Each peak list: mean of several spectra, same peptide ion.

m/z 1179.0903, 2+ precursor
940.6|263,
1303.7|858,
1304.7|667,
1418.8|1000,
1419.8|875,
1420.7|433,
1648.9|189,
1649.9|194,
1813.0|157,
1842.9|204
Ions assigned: {"y12": 1418.8, "y12 13C": 1419.8, "y11": 1303.7, "y11 13C": 1304.7, "y14 13C": 1649.9, "y14": 1648.9}
Call: GFEVIYMVDPIDEYAVQQLK
Assignment confidence: weak

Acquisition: The biological source of the sample is Plasmodium falciparum. Ions fragmented via CID. Low-resolution MS/MS; allow 0.5 m/z on fragment masses.